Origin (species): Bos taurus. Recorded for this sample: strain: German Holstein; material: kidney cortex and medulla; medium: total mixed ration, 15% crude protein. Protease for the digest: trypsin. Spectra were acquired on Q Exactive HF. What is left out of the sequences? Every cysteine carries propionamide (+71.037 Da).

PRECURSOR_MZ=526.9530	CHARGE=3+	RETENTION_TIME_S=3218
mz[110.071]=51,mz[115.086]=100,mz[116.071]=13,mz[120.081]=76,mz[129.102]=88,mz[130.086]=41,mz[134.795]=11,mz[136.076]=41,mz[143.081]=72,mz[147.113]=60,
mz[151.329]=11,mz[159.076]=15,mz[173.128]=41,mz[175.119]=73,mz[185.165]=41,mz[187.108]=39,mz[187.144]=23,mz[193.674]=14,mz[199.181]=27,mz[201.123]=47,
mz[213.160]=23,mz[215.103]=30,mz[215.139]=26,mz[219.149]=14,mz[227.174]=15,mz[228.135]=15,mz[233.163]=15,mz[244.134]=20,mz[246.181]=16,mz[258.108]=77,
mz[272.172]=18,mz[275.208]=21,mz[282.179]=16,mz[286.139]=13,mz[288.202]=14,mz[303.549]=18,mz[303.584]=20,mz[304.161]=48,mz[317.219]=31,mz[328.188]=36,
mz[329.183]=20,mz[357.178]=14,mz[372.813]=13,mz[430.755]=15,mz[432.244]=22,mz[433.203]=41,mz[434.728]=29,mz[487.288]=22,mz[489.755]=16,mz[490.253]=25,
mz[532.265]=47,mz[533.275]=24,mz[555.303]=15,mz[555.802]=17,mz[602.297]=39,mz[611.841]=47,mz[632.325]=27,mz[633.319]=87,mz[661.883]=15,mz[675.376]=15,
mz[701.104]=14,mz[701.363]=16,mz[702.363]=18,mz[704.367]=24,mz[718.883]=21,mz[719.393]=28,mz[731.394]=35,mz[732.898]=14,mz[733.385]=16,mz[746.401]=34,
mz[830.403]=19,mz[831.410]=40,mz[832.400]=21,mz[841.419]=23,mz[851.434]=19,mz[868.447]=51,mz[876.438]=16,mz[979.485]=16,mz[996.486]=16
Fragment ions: y1 (147.11); y3 (317.22); y4 (432.24); y6 (632.33); y7 (731.39); y8 (868.45); y8^2 (434.73); y10^2 (555.30); y11^2 (611.84); y13^2 (718.88); b2 (143.08); b3 (258.11); b4 (357.18); y1-H2O (129.10); y1-NH3 (130.09); y8-NH3 (851.43); y9-NH3 (979.49); y9-H2O^2 (489.76); y9-NH3^2 (490.25); a2 (115.09); a4 (329.18); ADV internal (286.14); DVL internal (328.19); Imm-H (110.07); y10^2+i (555.80)
Rank 1: AADVLLQHVEAN[Deamidated]GIK
ID confidence: very strong
PTMs: deamidation on N12; Share of listed intensity explained: 40%; Bond coverage: 10 of 14; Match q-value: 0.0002